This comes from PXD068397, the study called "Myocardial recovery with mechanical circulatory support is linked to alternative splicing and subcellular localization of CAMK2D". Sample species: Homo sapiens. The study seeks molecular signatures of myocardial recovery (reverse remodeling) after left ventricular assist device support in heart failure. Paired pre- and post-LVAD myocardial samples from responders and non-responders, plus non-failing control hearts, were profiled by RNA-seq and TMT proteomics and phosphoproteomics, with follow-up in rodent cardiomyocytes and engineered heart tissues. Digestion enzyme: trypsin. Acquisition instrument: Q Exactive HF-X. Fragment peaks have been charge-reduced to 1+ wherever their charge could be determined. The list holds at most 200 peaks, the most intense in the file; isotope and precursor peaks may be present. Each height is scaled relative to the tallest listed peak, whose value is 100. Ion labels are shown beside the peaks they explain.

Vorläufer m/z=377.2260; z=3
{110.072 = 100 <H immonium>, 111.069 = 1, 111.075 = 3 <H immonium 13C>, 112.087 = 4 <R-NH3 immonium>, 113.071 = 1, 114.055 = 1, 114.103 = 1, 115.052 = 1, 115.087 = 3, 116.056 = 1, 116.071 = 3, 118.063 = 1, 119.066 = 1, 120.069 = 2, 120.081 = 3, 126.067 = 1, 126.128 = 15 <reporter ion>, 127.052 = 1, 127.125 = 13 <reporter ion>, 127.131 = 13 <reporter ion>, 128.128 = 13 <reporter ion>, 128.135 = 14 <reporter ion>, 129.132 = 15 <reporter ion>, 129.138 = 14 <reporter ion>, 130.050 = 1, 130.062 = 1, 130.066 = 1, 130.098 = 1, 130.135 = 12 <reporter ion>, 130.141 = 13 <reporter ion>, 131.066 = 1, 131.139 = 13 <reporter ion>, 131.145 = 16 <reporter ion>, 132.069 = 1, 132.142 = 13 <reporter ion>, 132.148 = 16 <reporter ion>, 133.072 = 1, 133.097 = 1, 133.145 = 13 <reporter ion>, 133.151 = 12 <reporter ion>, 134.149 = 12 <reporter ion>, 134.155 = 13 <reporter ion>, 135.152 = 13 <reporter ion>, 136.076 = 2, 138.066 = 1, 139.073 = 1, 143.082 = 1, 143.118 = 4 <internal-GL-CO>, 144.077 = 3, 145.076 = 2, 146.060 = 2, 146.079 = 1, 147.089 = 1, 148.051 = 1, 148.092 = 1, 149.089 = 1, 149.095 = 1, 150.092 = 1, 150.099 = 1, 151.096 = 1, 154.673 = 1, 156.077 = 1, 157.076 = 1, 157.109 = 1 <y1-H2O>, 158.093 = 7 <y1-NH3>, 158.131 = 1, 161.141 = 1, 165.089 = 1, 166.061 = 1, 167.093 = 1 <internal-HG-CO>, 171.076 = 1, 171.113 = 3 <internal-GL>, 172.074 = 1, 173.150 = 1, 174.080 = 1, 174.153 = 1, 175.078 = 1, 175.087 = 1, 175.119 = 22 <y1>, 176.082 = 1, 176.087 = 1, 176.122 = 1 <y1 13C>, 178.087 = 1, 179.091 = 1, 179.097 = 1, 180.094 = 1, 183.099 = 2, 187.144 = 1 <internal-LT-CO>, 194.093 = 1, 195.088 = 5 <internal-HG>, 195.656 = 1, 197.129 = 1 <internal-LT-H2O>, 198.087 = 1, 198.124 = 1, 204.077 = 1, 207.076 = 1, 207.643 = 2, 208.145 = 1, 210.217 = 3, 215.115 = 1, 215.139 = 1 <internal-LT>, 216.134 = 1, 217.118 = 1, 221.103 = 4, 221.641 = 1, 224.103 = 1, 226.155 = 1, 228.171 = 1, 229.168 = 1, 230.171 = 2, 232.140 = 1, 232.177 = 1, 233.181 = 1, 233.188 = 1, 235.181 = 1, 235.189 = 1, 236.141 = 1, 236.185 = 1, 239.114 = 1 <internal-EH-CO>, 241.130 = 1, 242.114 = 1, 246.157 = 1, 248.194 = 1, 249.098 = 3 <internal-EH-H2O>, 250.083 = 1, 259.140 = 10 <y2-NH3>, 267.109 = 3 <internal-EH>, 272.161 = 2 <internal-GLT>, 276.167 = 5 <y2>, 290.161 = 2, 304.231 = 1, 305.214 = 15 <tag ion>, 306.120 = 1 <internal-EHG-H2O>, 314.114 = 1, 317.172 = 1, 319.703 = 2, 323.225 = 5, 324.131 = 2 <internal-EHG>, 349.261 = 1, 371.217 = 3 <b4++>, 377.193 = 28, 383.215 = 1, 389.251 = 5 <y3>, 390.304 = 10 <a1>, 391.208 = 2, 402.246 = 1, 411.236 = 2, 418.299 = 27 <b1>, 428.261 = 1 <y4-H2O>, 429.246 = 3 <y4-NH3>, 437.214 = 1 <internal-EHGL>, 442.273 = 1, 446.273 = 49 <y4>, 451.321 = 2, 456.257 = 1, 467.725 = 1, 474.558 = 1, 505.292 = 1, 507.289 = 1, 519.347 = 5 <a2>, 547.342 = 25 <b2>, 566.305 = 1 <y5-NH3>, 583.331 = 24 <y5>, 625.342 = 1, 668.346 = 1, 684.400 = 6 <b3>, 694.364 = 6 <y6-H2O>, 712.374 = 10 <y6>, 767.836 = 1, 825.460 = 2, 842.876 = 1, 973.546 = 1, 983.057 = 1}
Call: [TMTpro]-LEHGLTR
Confidence: almost certain, 99%
Calculated mass: 1128.6576 Da
Mass error: -1.3 ppm
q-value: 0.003
Taxon: Homo sapiens
Precursor neutral mass: 1128.656 Da
Residues whose order the peaks leave open: none